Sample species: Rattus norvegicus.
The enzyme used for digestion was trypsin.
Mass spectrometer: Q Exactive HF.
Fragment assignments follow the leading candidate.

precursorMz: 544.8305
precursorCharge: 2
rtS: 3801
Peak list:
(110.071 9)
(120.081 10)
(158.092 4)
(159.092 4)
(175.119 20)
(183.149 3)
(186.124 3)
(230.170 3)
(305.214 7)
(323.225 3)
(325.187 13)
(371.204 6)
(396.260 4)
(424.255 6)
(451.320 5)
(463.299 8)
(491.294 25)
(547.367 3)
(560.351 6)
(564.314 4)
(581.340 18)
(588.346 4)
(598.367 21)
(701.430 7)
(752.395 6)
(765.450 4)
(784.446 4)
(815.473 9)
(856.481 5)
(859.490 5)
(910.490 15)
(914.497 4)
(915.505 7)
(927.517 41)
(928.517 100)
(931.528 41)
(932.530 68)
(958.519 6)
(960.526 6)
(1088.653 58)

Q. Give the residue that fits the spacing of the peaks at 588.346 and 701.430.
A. Between the peaks lies a gap of 113.084, matching leucine or isoleucine (L/I), for which the residue mass is 113.084.

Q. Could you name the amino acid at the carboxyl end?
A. R, that is, arginine.

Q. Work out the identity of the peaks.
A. y1-NH3 (158.092), immonium W (159.092), y1 (175.119), tag ion (305.214), y4-NH3 (371.204), int PLAAA (424.255), a1 (463.299), b1 (491.294), a2 (560.351), y6-NH3 (581.340), b2 (588.346), y6 (598.367), b3 (701.430), precursor (1088.653)

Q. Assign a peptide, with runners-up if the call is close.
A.
1) (tmtpro)-WPLAAAR: strong

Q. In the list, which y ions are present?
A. y1 and y6.

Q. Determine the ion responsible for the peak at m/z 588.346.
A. Identity of m/z 588.346: b2 - the first 2 residues (WP), charge 1+.

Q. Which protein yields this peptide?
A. Isoform 2 of Leukocyte surface antigen CD47 (Cd47, P97829-2), residues 2 to 8.

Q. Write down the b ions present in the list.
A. b1, b2 and b3.